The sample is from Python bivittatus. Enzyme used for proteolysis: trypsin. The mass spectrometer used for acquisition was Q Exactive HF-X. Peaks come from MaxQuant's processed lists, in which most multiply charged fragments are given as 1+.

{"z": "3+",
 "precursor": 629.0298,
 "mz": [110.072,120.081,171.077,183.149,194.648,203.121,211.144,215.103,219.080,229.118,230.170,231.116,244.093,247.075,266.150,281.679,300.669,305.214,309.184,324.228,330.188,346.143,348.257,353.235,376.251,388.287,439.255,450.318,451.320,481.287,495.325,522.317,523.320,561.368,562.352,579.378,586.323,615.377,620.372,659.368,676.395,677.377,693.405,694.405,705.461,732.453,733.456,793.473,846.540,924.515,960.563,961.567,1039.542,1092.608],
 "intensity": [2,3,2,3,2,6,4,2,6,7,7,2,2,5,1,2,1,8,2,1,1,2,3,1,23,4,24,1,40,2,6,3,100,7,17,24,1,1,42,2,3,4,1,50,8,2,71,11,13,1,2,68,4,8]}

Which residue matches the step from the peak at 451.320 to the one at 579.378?
Observed difference: 128.058. Matching residue: glutamine (Q). Residue mass: 128.059.

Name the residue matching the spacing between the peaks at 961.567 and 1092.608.
The gap equals 131.041 and corresponds to methionine (M), which has a residue mass of 131.040.

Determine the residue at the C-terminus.
That is lysine (K).

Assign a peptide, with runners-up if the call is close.
[TMTpro]-AFPLLDMVDQK[TMTpro], 99%

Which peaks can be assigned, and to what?
120.081 -> imm(F) | 183.149 -> internal-PL-CO | 203.121 -> internal-MV-CO | 211.144 -> internal-PL | 215.103 -> internal-VD | 219.080 -> internal-DM-CO | 229.118 -> internal-LD | 231.116 -> internal-MV | 244.093 -> internal-DQ | 247.075 -> internal-DM | 281.679 -> y2-NH3++ | 305.214 -> cleaved tag | 324.228 -> internal-PLL | 346.143 -> internal-DMV | 348.257 -> a1+ | 376.251 -> b1+ | 439.255 -> internal-PLLD | 451.320 -> y1+ | 495.325 -> a2+ | 523.320 -> b2+ | 561.368 -> y2-H2O+ | 562.352 -> y2-NH3+ | 579.378 -> y2+ | 620.372 -> b3+ | 676.395 -> y3-H2O+ | 677.377 -> y3-NH3+ | 694.405 -> y3+ | 705.461 -> a4+ | 733.456 -> b4+ | 793.473 -> y4+ | 846.540 -> b5+ | 924.515 -> y5+ | 961.567 -> b6+ | 1039.542 -> y6+ | 1092.608 -> b7+